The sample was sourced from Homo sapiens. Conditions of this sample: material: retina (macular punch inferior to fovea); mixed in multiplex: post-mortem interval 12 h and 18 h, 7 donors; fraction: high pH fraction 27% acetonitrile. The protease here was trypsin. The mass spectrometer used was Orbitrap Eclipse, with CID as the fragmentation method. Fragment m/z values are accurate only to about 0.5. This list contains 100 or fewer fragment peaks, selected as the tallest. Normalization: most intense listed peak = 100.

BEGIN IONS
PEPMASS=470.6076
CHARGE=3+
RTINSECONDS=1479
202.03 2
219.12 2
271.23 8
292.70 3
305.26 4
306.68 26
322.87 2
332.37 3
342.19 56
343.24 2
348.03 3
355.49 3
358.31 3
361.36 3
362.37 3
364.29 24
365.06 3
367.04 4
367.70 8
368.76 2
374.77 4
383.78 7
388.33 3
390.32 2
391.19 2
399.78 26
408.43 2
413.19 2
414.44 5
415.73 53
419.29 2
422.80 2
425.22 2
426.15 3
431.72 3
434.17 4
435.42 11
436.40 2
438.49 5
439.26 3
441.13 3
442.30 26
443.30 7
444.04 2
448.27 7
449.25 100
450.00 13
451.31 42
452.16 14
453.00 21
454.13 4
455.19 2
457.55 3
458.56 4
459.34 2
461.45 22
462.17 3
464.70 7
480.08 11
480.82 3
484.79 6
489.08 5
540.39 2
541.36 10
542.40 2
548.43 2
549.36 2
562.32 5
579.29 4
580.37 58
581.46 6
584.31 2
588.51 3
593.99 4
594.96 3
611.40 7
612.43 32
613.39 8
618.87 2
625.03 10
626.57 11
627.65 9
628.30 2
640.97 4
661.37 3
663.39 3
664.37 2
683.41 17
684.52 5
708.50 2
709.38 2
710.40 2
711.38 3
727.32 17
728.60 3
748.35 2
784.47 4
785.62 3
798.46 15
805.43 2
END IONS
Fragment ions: y1 = 451.31, y2 = 580.37, y3 = 727.32, y3²⁺ = 364.29, y4 = 798.46, y4²⁺ = 399.78, y5²⁺ = 435.42, b1 = 442.30, b2 = 541.36, b2²⁺ = 271.23, b3 = 612.43, b3²⁺ = 306.68, b4 = 683.41, b4²⁺ = 342.19, b5²⁺ = 415.73, b6²⁺ = 480.08, b1 M+1 = 443.30, y1 M+1 = 452.16, b2 M+1 = 542.40, y2 M+1 = 581.46, b3 M+1 = 613.39, b4 M+1 = 684.52
Proposed peptides: {"(+304.21)-HVAAM(+15.99)EK(+304.21)": "99%"}
PTMs: a TMTpro tag on the N-terminus, oxidation on M5 and a TMTpro tag on K7; Calculated monoisotopic mass: 1408.7994 Da; Error: +1.1 ppm; Protein: Hexokinase HKDC1 (HKDC1, Q2TB90); Protein positions: 338-344; Observed mass: 1408.801 Da